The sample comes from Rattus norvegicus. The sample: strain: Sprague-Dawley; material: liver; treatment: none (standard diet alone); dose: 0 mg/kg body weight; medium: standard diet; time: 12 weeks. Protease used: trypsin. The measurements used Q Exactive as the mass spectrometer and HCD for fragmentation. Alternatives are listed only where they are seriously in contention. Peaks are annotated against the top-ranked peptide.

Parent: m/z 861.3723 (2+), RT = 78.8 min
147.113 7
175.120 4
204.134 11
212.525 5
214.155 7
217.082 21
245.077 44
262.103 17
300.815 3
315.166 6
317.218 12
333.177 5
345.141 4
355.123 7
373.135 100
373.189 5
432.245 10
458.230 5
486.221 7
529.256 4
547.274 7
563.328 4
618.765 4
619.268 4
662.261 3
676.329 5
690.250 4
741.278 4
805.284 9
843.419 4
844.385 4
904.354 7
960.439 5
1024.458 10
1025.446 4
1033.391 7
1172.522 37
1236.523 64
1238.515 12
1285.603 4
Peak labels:
- y1, 147.113
- y2, 204.134
- y3, 333.177
- y4, 432.245
- y5, 547.274
- y11, 1236.523
- y11^2, 618.765
- b2, 245.077
- b3, 373.135
- b4, 486.221
- y3-18, 315.166
- y11-64, 1172.522
- y12-64, 1285.603
- b3-18, 355.123
- a2, 217.082
- a3, 345.141
- y11^2 iso1, 619.268
Top candidate: DEQIPDGM(+15.99)C(+57.02)IDVEGK
Confidence: very strong
Lower-ranked matches: none found
Precursor mass error: +1.0 ppm; Explained intensity: 70%; Cleavages seen: 8 of 14; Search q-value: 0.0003; Neutral mass: 1720.730 Da; Order taken from the database: D1-E2, P5-I10